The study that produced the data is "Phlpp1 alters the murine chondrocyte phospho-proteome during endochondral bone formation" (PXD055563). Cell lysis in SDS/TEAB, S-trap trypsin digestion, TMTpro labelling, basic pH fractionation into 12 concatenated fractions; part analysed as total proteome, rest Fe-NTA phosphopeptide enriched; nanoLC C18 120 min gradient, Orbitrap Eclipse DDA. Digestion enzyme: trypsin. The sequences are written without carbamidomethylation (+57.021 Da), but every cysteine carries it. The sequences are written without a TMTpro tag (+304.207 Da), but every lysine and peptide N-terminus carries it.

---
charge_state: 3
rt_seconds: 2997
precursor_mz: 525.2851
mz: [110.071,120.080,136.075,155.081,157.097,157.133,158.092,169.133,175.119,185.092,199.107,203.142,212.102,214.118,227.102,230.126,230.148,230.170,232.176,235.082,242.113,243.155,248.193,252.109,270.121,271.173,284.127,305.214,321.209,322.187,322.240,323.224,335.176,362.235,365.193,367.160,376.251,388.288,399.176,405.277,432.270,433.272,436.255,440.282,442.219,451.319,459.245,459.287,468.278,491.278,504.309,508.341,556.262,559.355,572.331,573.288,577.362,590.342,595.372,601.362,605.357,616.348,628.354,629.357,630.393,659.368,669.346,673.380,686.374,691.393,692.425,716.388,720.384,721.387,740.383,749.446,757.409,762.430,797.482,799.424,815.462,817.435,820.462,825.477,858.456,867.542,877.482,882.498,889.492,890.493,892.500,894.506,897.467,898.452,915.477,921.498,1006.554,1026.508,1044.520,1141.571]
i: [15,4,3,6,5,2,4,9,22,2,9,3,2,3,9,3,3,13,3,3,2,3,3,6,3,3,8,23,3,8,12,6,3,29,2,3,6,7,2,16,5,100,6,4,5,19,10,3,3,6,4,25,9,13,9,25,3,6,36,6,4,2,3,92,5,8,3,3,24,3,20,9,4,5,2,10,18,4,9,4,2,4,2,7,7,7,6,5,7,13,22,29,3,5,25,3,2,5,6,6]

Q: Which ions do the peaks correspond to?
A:
mz,ion
110.071,imm(H)
120.080,imm(F)
158.092,y1-17
175.119,y1
230.126,y3(2+)
305.214,whole tag
322.187,y2
335.176,y5-17(2+)
365.193,int LNH
399.176,int NHF
405.277,a1
433.272,b1
442.219,y3-17
459.245,y3
556.262,y4-17
573.288,y4
659.368,b3
669.346,y5-17
686.374,y5
716.388,b4
740.383,y6-17
757.409,y6
799.424,b5-18
817.435,b5
858.456,y7
897.467,y8-18
898.452,y8-17
915.477,y8
1026.508,y9-18
1044.520,y9
1141.571,y10

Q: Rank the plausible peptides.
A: QPEGTALNHFR
Probability: 99%

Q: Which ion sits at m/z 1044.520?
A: mz=1044.520; ion=y9; description=the last 9 residues (EGTALNHFR), charge 1+